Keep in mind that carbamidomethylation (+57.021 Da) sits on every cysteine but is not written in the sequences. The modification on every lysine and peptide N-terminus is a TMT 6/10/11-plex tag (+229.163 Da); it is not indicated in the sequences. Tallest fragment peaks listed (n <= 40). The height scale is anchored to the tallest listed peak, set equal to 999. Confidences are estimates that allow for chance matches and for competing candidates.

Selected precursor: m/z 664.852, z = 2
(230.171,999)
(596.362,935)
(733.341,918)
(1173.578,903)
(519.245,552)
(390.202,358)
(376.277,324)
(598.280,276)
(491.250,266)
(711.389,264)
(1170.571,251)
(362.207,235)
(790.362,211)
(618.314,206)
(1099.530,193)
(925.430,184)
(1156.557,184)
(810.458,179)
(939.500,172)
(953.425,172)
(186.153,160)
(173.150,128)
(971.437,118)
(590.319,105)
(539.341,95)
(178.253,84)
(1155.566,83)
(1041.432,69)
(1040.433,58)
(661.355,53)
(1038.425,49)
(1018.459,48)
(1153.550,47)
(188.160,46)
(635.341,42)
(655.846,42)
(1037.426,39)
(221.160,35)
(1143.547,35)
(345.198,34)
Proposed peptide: CEVDGYK
Estimated probability: 0.99
Modifications: only the fixed ones
Molecular formula: C52[13C]8H95N11[15N]2O18S
Share of listed intensity explained: 68%
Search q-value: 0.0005
Taxon: Desulfitobacterium hafniense
Neutral mass: 1327.689 Da
Residues whose order the peaks leave open: none
Peak assignments: 230.171 = tag ion, 362.207 = a_1, 376.277 = y_1, 390.202 = b_1, 491.250 = a_2, 519.245 = b_2, 539.341 = y_2, 590.319 = a_3, 596.362 = y_3, 618.314 = b_3, 655.846 = precursor-H2O++, 711.389 = y_4, 733.341 = b_4, 790.362 = b_5, 810.458 = y_5, 925.430 = a_6, 939.500 = y_6, 953.425 = b_6

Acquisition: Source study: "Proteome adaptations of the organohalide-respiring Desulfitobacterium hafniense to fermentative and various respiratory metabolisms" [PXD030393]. Sample: Desulfitobacterium hafniense DCB-2. Conditions of this sample: strain: DCB-2; material: cells; extract: OFF-Gel peptide fraction; fraction: 01. Digestion of the proteins employed trypsin. Spectra from Orbitrap Fusion Lumos, fragmentation method HCD.